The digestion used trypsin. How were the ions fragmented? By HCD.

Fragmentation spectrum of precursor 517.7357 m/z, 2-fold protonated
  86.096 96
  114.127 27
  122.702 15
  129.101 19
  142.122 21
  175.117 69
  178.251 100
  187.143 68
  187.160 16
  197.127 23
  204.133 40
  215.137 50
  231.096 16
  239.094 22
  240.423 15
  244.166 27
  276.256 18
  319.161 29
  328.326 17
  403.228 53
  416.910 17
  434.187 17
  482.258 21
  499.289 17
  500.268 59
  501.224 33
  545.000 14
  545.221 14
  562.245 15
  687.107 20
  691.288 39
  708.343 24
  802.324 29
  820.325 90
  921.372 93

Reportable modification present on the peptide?
Yes, report deamidation on N7.

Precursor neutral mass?
1033.457 Da, the result of (m/z minus 1.00728) times 2.

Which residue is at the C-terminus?
K, that is, lysine.

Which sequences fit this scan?
ITEEQDN(deam)GK - confident, 99%

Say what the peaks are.
immonium L/I at 86.096, y8 at 921.372, y7 at 820.325, a2 at 187.143, b2 at 215.137, y2 at 204.133, y6 at 691.288, y7-H2O at 802.324, y3 at 319.161, b2-H2O at 197.127, y1-H2O at 129.101, y4 at 434.187, int(TE) at 231.096, y5 at 562.245, y5-NH3 at 545.221

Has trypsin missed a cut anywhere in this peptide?
The peptide contains none.

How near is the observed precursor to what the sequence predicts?
Calc. m/z 517.7355, error +0.4 ppm.

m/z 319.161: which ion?
m/z 319.161 is y3: the last 3 residues (NGK), charge 1+.